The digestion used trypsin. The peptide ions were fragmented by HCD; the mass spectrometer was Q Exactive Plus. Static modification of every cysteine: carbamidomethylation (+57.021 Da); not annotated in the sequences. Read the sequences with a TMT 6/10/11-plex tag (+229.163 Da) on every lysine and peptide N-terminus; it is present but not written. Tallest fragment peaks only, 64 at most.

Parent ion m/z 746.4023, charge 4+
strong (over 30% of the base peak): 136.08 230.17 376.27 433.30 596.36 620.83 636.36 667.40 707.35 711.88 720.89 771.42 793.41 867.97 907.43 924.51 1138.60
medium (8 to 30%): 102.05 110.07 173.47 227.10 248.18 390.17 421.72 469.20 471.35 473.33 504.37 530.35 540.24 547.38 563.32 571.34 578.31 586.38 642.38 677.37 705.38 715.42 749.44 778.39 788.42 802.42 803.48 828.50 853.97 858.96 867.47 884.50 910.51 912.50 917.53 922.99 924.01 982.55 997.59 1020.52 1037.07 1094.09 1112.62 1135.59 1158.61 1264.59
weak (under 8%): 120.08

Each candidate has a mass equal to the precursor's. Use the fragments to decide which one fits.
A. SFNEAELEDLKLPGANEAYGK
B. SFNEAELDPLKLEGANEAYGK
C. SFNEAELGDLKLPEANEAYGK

It's A: SFNEAELEDLKLPGANEAYGK.

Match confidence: 0.99
Labelled peaks:
596.36  y3
867.97  b11²⁺
433.30  y2
924.51  b12²⁺
907.43  b6
136.08  Y immonium
230.17  whole tag
376.27  y1
667.40  y4
707.35  b4
778.39  b5
469.20  PGANE internal
1135.59  y9
586.38  DLK internal
1264.59  b9
858.96  b11-H2O²⁺
715.42  EDLK internal
471.35  LK internal
1158.61  b17²⁺
917.53  y13²⁺
1020.52  b7
1037.07  b15²⁺
578.31  b3
102.05  E immonium
540.24  PGANEA internal
1094.09  b16²⁺
120.08  F immonium